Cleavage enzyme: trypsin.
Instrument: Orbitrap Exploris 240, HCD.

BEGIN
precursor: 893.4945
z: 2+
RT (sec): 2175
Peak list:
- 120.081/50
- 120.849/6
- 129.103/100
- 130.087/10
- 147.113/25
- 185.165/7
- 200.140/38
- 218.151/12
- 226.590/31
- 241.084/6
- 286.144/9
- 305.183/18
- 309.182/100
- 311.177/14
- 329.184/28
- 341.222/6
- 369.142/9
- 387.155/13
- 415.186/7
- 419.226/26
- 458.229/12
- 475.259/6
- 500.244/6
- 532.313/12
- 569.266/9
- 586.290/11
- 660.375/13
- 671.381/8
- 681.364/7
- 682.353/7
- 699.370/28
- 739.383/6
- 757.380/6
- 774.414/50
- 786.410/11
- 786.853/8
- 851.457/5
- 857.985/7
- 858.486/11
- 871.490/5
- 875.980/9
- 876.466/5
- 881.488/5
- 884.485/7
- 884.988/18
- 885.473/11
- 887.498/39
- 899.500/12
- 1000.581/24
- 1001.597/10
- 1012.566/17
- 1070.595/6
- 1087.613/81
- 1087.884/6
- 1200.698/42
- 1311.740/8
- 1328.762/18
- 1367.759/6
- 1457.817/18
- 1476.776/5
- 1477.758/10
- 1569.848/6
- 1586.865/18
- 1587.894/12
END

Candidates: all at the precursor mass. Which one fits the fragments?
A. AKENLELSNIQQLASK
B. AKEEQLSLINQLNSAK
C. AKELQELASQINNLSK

B (AKEEQLSLINQLNSAK).

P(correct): 0.99
Peak identities: 129.103 is y1-H2O | 130.087 is y1-NH3 | 147.113 is y1 | 200.140 is b2 | 218.151 is y2 | 305.183 is y3 | 311.177 is b3-H2O | 329.184 is b3 | 341.222 is internal-LIN | 369.142 is internal-EEQ-H2O | 387.155 is internal-EEQ | 419.226 is y4 | 458.229 is b4 | 532.313 is y5 | 569.266 is b5-NH3 | 586.290 is b5 | 660.375 is y6 | 681.364 is b6-H2O | 682.353 is b6-NH3 | 699.370 is b6 | 757.380 is y7-NH3 | 774.414 is y7 | 786.410 is b7 | 857.985 is y15²⁺ | 858.486 is y15²⁺ iso1 | 871.490 is a8 | 881.488 is b8-H2O | 884.485 is precursor-H2O²⁺ | 884.988 is precursor-NH3²⁺ | 887.498 is y8 | 899.500 is b8 | 1000.581 is y9 | 1012.566 is b9 | 1070.595 is y10-NH3 | 1087.613 is y10 | 1200.698 is y11 | 1311.740 is y12-NH3 | 1328.762 is y12 | 1367.759 is b12 | 1457.817 is y13 | 1569.848 is y14-NH3 | 1586.865 is y14